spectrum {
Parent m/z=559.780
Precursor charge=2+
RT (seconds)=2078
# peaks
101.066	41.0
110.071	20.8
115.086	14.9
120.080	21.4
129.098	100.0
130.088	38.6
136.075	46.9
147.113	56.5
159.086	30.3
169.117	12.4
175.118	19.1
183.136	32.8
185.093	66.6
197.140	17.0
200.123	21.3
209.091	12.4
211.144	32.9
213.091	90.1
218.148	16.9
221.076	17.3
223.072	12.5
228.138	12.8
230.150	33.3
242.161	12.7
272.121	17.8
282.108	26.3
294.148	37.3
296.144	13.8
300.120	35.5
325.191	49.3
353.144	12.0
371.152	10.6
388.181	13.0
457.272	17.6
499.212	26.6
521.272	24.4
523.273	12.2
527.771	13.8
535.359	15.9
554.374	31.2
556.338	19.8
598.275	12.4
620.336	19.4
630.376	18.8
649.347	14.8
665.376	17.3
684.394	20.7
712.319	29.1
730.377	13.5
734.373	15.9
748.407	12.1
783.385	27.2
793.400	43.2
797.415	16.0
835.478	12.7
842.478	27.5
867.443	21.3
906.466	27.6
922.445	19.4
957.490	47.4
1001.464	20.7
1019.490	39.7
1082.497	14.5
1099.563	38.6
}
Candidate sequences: {"PDSAQVNIM(ox)K": "99%"}
PTMs: oxidation on M9
Molecular formula: C46H79N13O17S
Intensity explained: 39%
Backbone bonds with an ion: 8 of 9
Measured neutral mass: 1117.545 Da
Cleavage: one end was not made by the enzyme
Ions assigned: 147.113 y_1, 294.148 y_2, 521.272 y_4, 620.336 y_5, 748.407 y_6, 906.466 y_8, 213.091 b_2, 300.120 b_3, 371.152 b_4, 499.212 b_5, 598.275 b_6, 712.319 b_7, 130.088 y_1-NH3, 230.150 y_2-CH4SO, 457.272 y_4-CH4SO, 556.338 y_5-CH4SO, 957.490 y_9-CH4SO, 282.108 b_3-H2O, 353.144 b_4-H2O, 185.093 a_2, 272.121 a_3

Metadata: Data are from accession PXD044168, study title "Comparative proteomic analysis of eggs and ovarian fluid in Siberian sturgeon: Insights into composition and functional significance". The sample was sourced from Acipenser baerii. The digestion used trypsin. Which instrument? Orbitrap Exploris 480.